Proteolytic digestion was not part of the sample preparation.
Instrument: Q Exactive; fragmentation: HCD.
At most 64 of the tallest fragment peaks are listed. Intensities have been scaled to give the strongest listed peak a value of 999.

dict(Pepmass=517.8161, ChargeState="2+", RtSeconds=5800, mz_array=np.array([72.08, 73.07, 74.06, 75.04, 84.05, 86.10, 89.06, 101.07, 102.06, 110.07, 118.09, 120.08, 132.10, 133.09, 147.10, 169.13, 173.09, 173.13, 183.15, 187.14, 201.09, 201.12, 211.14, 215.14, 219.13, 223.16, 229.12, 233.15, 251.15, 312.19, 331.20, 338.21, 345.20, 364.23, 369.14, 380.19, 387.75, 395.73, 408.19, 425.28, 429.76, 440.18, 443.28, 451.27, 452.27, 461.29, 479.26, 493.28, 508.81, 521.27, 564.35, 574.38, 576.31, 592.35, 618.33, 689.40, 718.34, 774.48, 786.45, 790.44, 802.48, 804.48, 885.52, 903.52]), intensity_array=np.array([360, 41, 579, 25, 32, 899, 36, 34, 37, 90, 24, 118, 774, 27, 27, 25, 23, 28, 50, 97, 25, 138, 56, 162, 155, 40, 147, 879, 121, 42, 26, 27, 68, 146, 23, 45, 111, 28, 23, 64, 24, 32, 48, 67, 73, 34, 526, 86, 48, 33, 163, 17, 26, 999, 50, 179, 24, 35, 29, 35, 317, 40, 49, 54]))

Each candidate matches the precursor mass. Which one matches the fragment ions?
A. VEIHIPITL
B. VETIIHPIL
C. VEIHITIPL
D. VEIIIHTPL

A, VEIHIPITL. Matches among the b and y ions: 11 for A, 6 for B, 7 for C and 4 for D.

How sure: 99%
Fragment matches:
- 72.08: imm V
- 74.06: imm T
- 84.05: imm E-H2O
- 86.10: imm L/I
- 102.06: imm E
- 110.07: imm H
- 132.10: y1
- 183.15: IP-CO internal
- 201.12: a2
- 211.14: IP internal
- 215.14: y2-H2O
- 223.16: IH-CO internal
- 229.12: b2
- 233.15: y2
- 251.15: IH internal
- 312.19: PIT internal
- 338.21: y6-H2O++
- 345.20: b6++
- 364.23: IHI internal
- 380.19: EIH internal
- 425.28: y4-H2O
- 443.28: y4
- 451.27: a4
- 452.27: b8++
- 461.29: IHIP internal
- 479.26: b4
- 493.28: EIHI internal
- 508.81: prec-H2O++
- 564.35: a5
- 592.35: b5
- 689.40: b6
- 774.48: a7
- 802.48: b7
- 885.52: b8-H2O
- 903.52: b8